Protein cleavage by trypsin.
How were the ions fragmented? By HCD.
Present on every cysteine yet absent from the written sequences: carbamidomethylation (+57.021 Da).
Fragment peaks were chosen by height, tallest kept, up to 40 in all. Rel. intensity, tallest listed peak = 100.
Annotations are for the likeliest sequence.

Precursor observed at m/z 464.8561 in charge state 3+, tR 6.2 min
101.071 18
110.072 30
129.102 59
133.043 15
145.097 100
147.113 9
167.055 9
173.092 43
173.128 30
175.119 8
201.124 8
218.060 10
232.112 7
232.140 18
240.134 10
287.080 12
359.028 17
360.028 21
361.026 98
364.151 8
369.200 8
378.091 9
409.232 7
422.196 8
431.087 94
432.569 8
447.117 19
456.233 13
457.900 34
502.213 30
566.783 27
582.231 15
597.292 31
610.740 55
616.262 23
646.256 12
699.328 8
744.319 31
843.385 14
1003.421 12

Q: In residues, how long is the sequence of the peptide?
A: 12 amino acid residues.

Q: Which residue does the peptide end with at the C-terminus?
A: Residue: arginine (R).

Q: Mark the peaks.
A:
175.119	y_1 +R
232.140	y_2 +G
369.200	y_3 +H
456.233	y_4 +S
616.262	y_5 +C
744.319	y_6 +Q
843.385	y_7 +V
422.196	y_7^2
1003.421	y_8 +C
502.213	y_8^2
582.231	y_9^2 +C
610.740	y_10^2 +G
646.256	y_11^2 +A
173.092	b_2 +TA
364.151	y_6-NH3^2
145.097	a_2
218.060	int(GC)
378.091	int(GCC)
101.071	Imm-Q
110.072	Imm-H
133.043	Imm-C(cam)

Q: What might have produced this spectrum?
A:
* TAGCCVQCSHGR (0.99)

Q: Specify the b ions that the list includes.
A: b2.